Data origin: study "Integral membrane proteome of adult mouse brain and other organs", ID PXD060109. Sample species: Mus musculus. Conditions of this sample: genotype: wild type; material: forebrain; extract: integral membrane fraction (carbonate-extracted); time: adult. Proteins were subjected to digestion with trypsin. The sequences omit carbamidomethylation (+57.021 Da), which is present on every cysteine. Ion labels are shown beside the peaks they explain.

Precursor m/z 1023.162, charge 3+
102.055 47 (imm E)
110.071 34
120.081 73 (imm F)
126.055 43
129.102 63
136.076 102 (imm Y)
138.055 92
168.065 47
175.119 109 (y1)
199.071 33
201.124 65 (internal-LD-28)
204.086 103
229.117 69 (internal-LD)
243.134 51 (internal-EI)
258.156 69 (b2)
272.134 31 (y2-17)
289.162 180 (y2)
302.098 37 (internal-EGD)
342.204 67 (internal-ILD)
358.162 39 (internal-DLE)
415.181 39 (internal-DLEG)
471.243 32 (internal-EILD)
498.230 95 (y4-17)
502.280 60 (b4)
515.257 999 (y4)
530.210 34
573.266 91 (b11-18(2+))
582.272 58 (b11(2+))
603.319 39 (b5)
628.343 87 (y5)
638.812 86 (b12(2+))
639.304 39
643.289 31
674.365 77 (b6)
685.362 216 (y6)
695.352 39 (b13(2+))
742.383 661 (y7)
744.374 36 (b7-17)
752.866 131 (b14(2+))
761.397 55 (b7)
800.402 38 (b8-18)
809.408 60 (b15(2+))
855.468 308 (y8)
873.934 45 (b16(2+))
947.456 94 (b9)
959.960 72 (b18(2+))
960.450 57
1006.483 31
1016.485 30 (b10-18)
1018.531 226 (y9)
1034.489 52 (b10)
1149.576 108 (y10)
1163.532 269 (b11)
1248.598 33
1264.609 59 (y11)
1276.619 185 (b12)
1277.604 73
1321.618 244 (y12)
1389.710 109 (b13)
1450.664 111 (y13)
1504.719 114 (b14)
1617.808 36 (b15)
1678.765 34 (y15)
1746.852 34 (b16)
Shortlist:
#1 RTPFTASGESEILDLEGDMYLGGLPENR [99%]
Modifications: none | Explained intensity: 89% | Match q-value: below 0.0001 | Observed mass: 3066.464 Da